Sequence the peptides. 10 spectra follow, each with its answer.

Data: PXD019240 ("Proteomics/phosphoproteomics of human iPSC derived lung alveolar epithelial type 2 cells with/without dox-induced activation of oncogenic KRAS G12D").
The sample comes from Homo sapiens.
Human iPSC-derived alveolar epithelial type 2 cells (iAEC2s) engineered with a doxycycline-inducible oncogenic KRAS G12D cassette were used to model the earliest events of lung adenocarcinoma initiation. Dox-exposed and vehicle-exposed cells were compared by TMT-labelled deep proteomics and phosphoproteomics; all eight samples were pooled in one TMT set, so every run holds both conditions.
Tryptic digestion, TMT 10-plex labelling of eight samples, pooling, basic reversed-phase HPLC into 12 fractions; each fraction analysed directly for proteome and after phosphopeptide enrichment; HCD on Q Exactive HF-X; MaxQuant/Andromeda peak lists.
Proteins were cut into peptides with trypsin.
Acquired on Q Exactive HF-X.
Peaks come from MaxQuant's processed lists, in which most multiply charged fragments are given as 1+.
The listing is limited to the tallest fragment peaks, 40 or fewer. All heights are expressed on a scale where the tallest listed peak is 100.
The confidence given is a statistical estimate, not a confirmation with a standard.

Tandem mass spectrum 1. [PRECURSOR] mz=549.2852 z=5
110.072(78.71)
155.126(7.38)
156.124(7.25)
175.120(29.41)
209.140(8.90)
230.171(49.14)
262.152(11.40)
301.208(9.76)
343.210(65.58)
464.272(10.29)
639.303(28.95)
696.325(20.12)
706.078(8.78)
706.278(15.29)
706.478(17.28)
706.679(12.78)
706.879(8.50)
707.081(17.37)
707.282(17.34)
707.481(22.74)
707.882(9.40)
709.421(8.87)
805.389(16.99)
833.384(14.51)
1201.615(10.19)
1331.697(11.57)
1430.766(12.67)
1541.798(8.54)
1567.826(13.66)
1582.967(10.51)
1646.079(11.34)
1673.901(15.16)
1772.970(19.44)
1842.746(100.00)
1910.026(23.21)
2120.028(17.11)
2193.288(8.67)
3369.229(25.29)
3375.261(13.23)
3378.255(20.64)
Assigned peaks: 175.120: y1 | 343.210: y3 | 1201.615: y10 | 1673.901: y12 | 1772.970: y13 | 1910.026: y14 | 639.303: b3 | 696.325: b4 | 833.384: b5 | 1541.798: b9 | 805.389: a5 | 709.421: int(HVK(tmt)D) | 110.072: immonium H | 230.171: tag ion
Likeliest peptide: (tmt)-YMDGHHVK(tmt)DISC(cam)LNRDPAR (prob. 0.90)

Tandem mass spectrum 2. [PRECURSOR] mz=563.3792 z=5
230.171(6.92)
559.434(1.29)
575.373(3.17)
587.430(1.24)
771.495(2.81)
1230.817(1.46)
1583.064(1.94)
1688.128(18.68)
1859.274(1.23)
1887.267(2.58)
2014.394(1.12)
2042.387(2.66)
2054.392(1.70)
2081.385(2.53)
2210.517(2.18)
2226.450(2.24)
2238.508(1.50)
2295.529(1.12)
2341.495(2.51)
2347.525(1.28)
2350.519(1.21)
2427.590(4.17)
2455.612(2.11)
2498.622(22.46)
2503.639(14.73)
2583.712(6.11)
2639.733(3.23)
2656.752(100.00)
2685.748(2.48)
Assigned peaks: 575.373: y4 | 771.495: y6 | 1583.064: y9 | 2226.450: y14 | 587.430: b1 | 1230.817: b6 | 2042.387: b9 | 2238.508: b11 | 2295.529: b12 | 559.434: a1 | 2014.394: a9 | 2210.517: a11 | 230.171: tag ion
Likeliest peptide: (tmt)-K(tmt)AGGTK(tmt)PK(tmt)K(tmt)PVGAAK(tmt) (prob. 0.90)

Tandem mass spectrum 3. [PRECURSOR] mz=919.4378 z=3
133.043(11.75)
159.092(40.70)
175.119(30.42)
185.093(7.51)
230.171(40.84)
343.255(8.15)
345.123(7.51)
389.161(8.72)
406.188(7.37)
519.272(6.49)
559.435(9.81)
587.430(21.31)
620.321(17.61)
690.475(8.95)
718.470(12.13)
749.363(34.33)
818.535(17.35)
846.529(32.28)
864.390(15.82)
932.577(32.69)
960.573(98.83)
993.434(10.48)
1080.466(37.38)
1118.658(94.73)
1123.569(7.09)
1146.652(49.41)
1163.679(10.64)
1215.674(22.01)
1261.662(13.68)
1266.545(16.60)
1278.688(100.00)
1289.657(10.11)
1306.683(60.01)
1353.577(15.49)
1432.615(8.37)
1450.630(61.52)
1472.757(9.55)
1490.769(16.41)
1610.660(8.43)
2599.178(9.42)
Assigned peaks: 175.119: y1 | 406.188: y3 | 519.272: y4 | 620.321: y5 | 749.363: y6 | 864.390: y7 | 993.434: y8 | 1080.466: y9 | 1266.545: y10 | 1353.577: y11 | 1450.630: y12 | 1610.660: y13 | 587.430: b1 | 718.470: b2 | 846.529: b3 | 960.573: b4 | 1146.652: b5 | 1306.683: b6 | 1490.769: b8 | 389.161: y3-NH3 | 1432.615: y12-H2O | 1289.657: b6-NH3 | 1472.757: b8-H2O | 559.435: a1 | 690.475: a2 | 818.535: a3 | 932.577: a4 | 1118.658: a5 | 1278.688: a6 | 185.093: int(PS) | 345.123: int(C(cam)PS) | 133.043: immonium C(cam) | 159.092: immonium W | 230.171: tag ion
Likeliest peptide: (tmt)-K(tmt)MQNWC(cam)PSWSEDETLC(cam)AR (prob. 0.99)

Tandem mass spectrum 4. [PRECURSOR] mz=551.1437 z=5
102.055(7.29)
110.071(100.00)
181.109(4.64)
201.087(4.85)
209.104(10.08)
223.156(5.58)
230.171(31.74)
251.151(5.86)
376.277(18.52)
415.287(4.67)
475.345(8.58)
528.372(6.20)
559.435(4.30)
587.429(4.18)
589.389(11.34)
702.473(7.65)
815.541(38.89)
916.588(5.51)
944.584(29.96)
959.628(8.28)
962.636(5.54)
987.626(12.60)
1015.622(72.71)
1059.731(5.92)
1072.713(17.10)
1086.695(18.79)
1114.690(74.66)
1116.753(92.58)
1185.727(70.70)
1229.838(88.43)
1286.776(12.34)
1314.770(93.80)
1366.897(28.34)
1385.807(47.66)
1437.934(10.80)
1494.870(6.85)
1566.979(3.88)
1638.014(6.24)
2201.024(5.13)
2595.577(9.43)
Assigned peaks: 376.277: y1 | 475.345: y2 | 589.389: y3 | 702.473: y4 | 1059.731: y5 | 1116.753: y6 | 1229.838: y7 | 1366.897: y8 | 1437.934: y9 | 1566.979: y10 | 1638.014: y11 | 587.429: b1 | 815.541: b3 | 944.584: b4 | 1015.622: b5 | 1114.690: b6 | 1185.727: b7 | 1314.770: b8 | 1385.807: b9 | 559.435: a1 | 916.588: a4 | 987.626: a5 | 1086.695: a6 | 1286.776: a8 | 181.109: int(AH-CO) | 201.087: int(EA) | 209.104: int(AH) | 223.156: int(HL-CO) | 251.151: int(HL) | 415.287: int(GK(tmt)) | 528.372: int(LGK(tmt)) | 102.055: immonium E | 110.071: immonium H | 230.171: tag ion
Likeliest peptide: (tmt)-K(tmt)LDEAVAEAHLGK(tmt)LNVK(tmt) (prob. 0.99)

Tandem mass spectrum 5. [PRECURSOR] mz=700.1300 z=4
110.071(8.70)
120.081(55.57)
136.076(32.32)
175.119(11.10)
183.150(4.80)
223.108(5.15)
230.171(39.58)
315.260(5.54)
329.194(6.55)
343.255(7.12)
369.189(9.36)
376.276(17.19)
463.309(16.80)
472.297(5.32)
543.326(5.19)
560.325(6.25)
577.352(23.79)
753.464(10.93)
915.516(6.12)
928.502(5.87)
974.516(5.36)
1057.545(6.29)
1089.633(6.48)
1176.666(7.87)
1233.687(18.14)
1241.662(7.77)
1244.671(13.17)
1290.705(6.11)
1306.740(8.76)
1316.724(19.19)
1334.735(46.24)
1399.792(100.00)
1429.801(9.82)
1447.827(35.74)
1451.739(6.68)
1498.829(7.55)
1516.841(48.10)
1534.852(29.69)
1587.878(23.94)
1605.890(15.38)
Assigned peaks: 376.276: y1 | 463.309: y2 | 577.352: y3 | 974.516: y6 | 1089.633: b6 | 1176.666: b7 | 1233.687: b8 | 1334.735: b9 | 1447.827: b10 | 1534.852: b11 | 1605.890: b12 | 560.325: y3-NH3 | 1316.724: b9-H2O | 1429.801: b10-H2O | 1516.841: b11-H2O | 1587.878: b12-H2O | 1306.740: a9 | 120.081: immonium F | 136.076: immonium Y | 230.171: tag ion
Likeliest peptide: (tmt)-K(tmt)GEQTSSGTLSAFASYFNSK(tmt) (prob. 0.99)

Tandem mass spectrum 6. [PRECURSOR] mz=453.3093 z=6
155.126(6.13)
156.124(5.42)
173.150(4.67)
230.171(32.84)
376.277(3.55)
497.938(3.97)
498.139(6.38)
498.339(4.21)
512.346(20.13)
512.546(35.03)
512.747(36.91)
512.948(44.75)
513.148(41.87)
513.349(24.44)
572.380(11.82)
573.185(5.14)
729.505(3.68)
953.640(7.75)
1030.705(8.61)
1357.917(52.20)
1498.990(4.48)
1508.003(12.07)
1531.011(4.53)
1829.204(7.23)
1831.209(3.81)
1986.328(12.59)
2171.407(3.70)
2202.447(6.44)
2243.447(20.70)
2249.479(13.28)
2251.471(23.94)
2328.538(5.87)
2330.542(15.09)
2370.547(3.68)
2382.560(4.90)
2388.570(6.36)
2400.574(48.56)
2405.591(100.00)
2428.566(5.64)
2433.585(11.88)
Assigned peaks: 376.277: y1 | 1030.705: y5 | 1986.328: y10 | 729.505: b3 | 1357.917: parent^2 | 230.171: tag ion
Likeliest peptide: (tmt)-AAK(tmt)PK(tmt)SGK(tmt)PK(tmt)VTK(tmt) (prob. 0.90)

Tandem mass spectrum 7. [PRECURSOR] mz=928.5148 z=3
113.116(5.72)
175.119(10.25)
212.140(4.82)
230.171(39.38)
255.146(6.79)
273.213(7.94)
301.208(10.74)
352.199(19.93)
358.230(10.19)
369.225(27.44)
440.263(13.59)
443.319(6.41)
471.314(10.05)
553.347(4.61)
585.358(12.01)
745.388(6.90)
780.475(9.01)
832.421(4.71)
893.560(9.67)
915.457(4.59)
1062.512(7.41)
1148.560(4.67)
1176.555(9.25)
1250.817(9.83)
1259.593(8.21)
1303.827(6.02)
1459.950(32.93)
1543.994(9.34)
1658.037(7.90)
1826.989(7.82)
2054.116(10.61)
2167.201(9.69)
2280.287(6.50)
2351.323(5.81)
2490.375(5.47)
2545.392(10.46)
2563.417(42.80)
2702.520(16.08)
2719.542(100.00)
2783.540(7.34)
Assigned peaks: 175.119: y1 | 369.225: y3 | 440.263: y4 | 553.347: y5 | 780.475: y7 | 893.560: y8 | 1250.817: y9 | 301.208: b1 | 358.230: b2 | 471.314: b3 | 585.358: b4 | 745.388: b5 | 832.421: b6 | 1062.512: b8 | 1176.555: b9 | 255.146: y2-NH3 | 352.199: y3-NH3 | 1543.994: y12-CH4SO | 1658.037: y13-CH4SO | 915.457: b7-H2O | 1259.593: b10-CH4SO | 1826.989: b13-CH4SO | 2054.116: b15-CH4SO | 2167.201: b16-CH4SO | 2280.287: b17-CH4SO | 2351.323: b18-CH4SO | 273.213: a1 | 443.319: a3 | 1148.560: a9 | 2783.540: parent | 230.171: tag ion
Likeliest peptide: (tmt)-AGLNC(cam)STENM(ox)PIK(tmt)INLIAPPR (prob. 0.99)

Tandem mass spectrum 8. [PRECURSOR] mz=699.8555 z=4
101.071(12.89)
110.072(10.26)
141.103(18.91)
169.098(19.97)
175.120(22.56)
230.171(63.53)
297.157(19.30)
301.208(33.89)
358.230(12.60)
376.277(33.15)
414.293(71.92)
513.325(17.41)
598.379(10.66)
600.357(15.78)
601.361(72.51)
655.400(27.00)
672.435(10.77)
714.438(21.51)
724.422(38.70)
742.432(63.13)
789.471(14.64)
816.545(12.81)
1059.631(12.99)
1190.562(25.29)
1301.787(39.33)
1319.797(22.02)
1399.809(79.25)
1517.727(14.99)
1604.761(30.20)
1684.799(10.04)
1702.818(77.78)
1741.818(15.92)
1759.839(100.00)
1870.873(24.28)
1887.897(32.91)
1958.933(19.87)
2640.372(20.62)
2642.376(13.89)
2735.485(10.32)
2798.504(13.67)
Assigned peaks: 175.120: y1 | 1190.562: y11 | 1517.727: y14 | 1604.761: y15 | 301.208: b1 | 414.293: b2 | 598.379: b4 | 655.400: b5 | 742.432: b6 | 1684.799: y16-NH3 | 1741.818: y17-NH3 | 724.422: b6-H2O | 714.438: a6 | 297.157: int(PAQ) | 101.071: immonium Q | 230.171: tag ion
Likeliest peptide: (tmt)-ALPSGSPAQGPSGNRPQSTGLSC(cam)QGR (prob. 0.90)

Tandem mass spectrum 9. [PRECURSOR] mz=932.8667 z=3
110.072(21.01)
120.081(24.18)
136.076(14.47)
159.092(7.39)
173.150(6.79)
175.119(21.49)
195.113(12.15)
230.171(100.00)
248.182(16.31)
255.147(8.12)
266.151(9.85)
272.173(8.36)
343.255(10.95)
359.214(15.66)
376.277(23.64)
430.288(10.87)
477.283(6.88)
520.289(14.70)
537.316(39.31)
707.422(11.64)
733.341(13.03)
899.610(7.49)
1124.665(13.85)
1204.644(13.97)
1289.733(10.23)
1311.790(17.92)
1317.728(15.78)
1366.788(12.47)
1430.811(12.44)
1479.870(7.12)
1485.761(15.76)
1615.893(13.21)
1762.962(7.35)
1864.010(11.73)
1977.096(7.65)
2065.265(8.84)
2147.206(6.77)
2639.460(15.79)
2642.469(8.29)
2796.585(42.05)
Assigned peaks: 175.119: y1 | 272.173: y2 | 537.316: y5 | 707.422: y7 | 1366.788: y13 | 1479.870: y14 | 359.214: b1 | 733.341: b5 | 1204.644: b7 | 1317.728: b8 | 1430.811: b9 | 1615.893: b11 | 1762.962: b12 | 1864.010: b13 | 1977.096: b14 | 2147.206: b16 | 255.147: y2-NH3 | 520.289: y5-NH3 | 1289.733: a8 | 2796.585: parent | 195.113: int(PP) | 266.151: int(PPA) | 120.081: immonium F | 230.171: tag ion
Likeliest peptide: (tmt)-EMAGDNK(tmt)LLGQFTLIGIPPAPR (prob. 0.99)

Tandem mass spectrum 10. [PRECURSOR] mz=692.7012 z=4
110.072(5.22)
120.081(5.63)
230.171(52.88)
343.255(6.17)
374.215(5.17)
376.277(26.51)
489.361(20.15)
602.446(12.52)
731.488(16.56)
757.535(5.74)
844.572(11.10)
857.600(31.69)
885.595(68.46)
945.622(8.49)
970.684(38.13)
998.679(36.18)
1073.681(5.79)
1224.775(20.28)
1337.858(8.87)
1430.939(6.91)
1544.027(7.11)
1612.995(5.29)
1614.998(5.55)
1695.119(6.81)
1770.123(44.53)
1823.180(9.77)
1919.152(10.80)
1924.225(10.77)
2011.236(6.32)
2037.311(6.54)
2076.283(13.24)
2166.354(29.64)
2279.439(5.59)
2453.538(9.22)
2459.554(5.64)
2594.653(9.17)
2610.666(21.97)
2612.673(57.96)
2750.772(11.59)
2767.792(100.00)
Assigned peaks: 376.277: y1 | 489.361: y2 | 602.446: y3 | 731.488: y4 | 844.572: y5 | 945.622: y6 | 1073.681: y7 | 1430.939: y8 | 1544.027: y9 | 1770.123: y11 | 343.255: b1 | 757.535: b3 | 885.595: b4 | 998.679: b5 | 1224.775: b7 | 1337.858: b8 | 1695.119: b9 | 1823.180: b10 | 1924.225: b11 | 2037.311: b12 | 2166.354: b13 | 2279.439: b14 | 857.600: a4 | 970.684: a5 | 2767.792: parent | 230.171: tag ion
Likeliest peptide: (tmt)-LK(tmt)GQIPEIK(tmt)QTLEILK(tmt) (prob. 0.99)